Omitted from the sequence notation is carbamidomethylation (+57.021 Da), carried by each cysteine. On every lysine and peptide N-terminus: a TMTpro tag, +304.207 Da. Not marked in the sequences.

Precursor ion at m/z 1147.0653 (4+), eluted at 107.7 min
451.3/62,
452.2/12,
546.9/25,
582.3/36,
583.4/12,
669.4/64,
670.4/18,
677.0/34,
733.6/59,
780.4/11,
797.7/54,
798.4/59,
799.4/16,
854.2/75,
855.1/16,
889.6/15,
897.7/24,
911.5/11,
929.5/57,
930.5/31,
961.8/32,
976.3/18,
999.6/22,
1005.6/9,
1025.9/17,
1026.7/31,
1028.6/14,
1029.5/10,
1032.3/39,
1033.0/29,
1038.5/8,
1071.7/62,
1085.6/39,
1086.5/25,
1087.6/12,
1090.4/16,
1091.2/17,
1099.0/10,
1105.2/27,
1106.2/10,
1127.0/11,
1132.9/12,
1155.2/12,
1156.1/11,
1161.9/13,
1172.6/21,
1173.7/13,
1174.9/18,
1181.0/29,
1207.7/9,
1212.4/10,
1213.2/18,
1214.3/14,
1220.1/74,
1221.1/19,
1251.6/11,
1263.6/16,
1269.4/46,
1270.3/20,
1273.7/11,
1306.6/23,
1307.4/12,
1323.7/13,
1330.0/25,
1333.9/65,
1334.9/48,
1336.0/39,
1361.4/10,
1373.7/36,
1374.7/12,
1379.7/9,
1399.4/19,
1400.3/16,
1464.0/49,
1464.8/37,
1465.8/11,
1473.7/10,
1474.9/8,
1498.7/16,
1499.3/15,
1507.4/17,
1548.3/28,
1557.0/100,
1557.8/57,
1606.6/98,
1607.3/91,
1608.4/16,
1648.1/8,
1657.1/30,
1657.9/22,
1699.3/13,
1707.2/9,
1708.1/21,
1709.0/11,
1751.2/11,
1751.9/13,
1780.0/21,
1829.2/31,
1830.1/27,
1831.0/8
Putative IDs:
1. FRPASDNPYLQLSQEEEDLEMESVVTTSGVMESMK, confident, 99%
Calculated monoisotopic mass: 4584.2207 Da | Matched intensity: 51% | Protein match: Protein GPR107 (GPR107, Q5VW38) | Residues: 546-580 | Neutral mass: 4584.232 Da | Order not shown by the fragments: F1-N7, P8-Y9, D18-L19
Fragment assignments: 451.3 [y1]; 546.9 [b7++]; 582.3 [y2]; 583.4 [y2 M+1]; 669.4 [y3]; 670.4 [y3 M+1]; 677.0 [b9++]; 733.6 [b10++]; 780.4 [y4-H2O]; 797.7 [b11++]; 798.4 [y4]; 799.4 [y4 M+1]; 854.2 [b12++]; 897.7 [b13++]; 911.5 [y5-H2O]; 929.5 [y5]; 930.5 [y5 M+1]; 961.8 [b14++]; 1028.6 [y6]; 1029.5 [y6 M+1]; 1085.6 [y7]; 1086.5 [y7 M+1]; 1155.2 [b17++]; 1172.6 [y8]; 1173.7 [y8 M+1]; 1269.4 [b19++]; 1273.7 [y9]; 1333.9 [b20++]; 1374.7 [y10]; 1399.4 [b21++]; 1464.0 [b22++]; 1473.7 [y11]; 1474.9 [y11 M+1]; 1507.4 [b23++]; 1557.0 [b24++]; 1606.6 [b25++]; 1657.1 [b26++]; 1707.2 [b27++]; 1751.2 [b28++]; 1829.2 [b30++]

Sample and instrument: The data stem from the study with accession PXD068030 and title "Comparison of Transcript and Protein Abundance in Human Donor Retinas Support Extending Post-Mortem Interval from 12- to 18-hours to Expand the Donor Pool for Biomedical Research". The sample is from Homo sapiens. Experimental condition: material: retina (macular punch inferior to fovea); mixed in multiplex: post-mortem interval 12 h and 18 h, 7 donors; fraction: high pH fraction 25% acetonitrile. Digested with trypsin. MS/MS on Orbitrap Eclipse, fragmentation by CID. Fragment tolerance: 0.5 m/z.